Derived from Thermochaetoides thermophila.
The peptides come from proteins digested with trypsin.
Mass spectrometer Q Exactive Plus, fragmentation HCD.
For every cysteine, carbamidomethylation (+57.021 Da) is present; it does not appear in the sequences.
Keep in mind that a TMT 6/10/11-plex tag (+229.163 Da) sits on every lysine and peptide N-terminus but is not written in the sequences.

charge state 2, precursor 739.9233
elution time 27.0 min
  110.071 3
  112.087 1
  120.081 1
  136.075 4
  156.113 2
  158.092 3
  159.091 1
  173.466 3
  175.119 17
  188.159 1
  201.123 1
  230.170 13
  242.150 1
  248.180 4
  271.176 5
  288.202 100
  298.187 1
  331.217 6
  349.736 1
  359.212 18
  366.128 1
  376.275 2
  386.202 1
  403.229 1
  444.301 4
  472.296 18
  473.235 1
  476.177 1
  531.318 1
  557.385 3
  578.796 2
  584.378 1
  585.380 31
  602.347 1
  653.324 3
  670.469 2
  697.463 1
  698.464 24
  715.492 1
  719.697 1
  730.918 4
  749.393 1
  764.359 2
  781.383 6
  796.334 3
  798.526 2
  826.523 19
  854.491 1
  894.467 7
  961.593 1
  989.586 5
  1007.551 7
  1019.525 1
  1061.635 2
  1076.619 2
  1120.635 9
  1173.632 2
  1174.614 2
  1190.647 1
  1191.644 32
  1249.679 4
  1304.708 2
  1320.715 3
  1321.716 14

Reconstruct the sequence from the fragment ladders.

Precursor record: m/z 739.9233 | charge 2+ | neutral mass 1477.832 Da.

Series: y; read from: C-terminus; start: water plus a proton (19.018):
y1 175.119: +156.101 = R
y2 288.202: +113.083 = L/I
y3 403.229: +115.027 = D
y5 653.324: +250.095 = a mass that would fit S + Y
y6 781.383: +128.059 = Q
y7 894.467: +113.084 = L/I
y8 1007.551: +113.084 = L/I
y9 1120.635: +113.084 = L/I
From the last y ion to the whole peptide (MH+): 358.20 = E with the terminal +229.16

The b ions, taken from the N-terminus, build up from a proton (1.007):
b1 359.212: +358.205 = E with the terminal +229.16
b2 472.296: +113.084 = L/I
b3 585.380: +113.084 = L/I
b4 698.464: +113.084 = L/I
b5 826.523: +128.059 = Q
b6 989.586: +163.063 = Y
b7 1076.619: +87.033 = S
b8 1191.644: +115.025 = D
How far from the last b ion to MH+ minus water? 269.18 = a mass that would fit L/I + R

Match = ELLIQYSDIR, mass (calc.) = 1477.834 Da. The masses do not tell L from I, so that choice is not read from the ladders.

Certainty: 99%
What each peak is: 288.202 [y2]; 1191.644 [b8]; 585.380 [b3]; 698.464 [b4]; 826.523 [b5]; 472.296 [b2]; 359.212 [b1]; 175.119 [y1]; 230.170 [tag ion]; 1120.635 [y9]; 1007.551 [y8]; 894.467 [y7]; 781.383 [y6]; 331.217 [a1]; 271.176 [y2-NH3]; 989.586 [b6]; 730.918 [p-H2O(2+)]; 136.075 [immonium Y]; 444.301 [a2]; 557.385 [a3]; 653.324 [y5]; 158.092 [y1-NH3]; 1076.619 [b7]; 1173.632 [b8-H2O]; 1174.614 [b8-NH3]; 798.526 [a5]; 670.469 [a4]; 764.359 [y6-NH3]; 403.229 [y3]; 386.202 [y3-NH3]; 112.087 [immonium R-NH3]; 473.235 [y4-NH3]; 366.128 [internal YSD]; 961.593 [a6]; 242.150 [internal IQ]